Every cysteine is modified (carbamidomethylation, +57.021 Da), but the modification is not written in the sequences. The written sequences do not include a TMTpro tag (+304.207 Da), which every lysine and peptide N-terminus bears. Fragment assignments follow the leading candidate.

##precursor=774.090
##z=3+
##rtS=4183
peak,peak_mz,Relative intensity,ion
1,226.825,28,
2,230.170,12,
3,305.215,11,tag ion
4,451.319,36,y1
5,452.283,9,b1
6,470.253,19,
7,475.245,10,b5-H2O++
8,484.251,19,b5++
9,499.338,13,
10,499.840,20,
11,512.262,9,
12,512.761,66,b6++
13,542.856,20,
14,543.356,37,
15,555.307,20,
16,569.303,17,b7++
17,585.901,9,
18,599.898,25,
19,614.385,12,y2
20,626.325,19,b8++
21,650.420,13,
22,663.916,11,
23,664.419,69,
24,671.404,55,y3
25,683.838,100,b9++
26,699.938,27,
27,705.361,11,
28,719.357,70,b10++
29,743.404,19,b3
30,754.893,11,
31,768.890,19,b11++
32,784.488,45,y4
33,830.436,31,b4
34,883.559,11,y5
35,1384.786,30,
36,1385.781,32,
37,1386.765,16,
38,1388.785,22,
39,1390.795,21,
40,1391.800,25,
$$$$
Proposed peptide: FYQSHGINDAVLGYK 99%
Modified residues: only the fixed ones
Molecular formula: C95[13C]14H164N22[15N]4O29
Monoisotopic mass: 2319.2509 Da
Intensity explained: 52%
Bonds covered: 13 of 14
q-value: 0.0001
Observed mass: 2319.248 Da

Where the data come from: In terms of species, the sample is from Bdellovibrio bacteriovorus HD100. The sample: strain: HD100 and K-12 MG1655; material: cell pellet; genotype: wild type; medium: Ca/HEPES buffer. The proteins had been digested by trypsin. Acquisition instrument: Orbitrap Fusion Lumos.